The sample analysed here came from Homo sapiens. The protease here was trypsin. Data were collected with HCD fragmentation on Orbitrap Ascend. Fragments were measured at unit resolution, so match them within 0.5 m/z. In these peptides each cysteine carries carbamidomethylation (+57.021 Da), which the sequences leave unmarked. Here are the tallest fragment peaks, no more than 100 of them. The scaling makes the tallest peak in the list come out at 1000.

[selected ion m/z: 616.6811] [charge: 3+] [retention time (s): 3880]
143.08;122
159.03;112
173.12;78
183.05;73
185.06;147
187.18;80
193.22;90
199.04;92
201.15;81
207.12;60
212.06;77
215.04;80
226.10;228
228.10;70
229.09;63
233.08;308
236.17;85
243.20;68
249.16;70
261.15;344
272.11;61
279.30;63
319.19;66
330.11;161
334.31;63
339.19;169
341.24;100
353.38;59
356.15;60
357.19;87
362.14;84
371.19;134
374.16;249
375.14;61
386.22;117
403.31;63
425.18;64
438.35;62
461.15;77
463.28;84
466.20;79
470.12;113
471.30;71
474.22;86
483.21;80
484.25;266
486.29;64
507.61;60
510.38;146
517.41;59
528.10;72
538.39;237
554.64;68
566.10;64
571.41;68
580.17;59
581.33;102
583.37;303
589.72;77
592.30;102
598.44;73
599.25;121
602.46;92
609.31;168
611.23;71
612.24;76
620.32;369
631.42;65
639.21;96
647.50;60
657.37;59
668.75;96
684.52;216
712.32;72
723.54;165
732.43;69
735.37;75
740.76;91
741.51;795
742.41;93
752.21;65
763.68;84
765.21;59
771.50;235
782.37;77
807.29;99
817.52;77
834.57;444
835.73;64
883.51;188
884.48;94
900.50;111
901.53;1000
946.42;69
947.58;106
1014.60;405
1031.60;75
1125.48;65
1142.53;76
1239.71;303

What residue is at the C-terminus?
Arginine, R.

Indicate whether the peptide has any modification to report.
Yes; a heavy SILAC label on K2 and a heavy SILAC label on R15.

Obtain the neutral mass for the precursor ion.
That works out to 1847.021 Da: (m/z − 1.00728) × 3.

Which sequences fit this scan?
- VK[Label:13C(6)15N(2)]PYLPQICGTVLWR[Label:13C(6)15N(4)], probability 99%

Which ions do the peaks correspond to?
185.06 (y1); 371.19 (y2); 484.25 (y3); 583.37 (y4); 684.52 (y5); 741.51 (y6); 901.53 (y7); 1014.60 (y8); 1239.71 (y10); 620.32 (y10++); 807.29 (y13++); 236.17 (b2); 609.31 (b5); 834.57 (b7); 947.58 (b8); 474.22 (b8++); 723.54 (y6-H2O); 883.51 (y7-H2O); 817.52 (b7-NH3); 159.03 (Imm-W); 742.41 (y6 iso1); 835.73 (b7 iso1); 884.48 (y7-H2O iso1)

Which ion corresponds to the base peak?
The peak at m/z 901.53 is y7: the last 7 residues (CGTVLWR), charge 1+.

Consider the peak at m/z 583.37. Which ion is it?
For m/z 583.37, the assignment is y4: the last 4 residues (VLWR), charge 1+.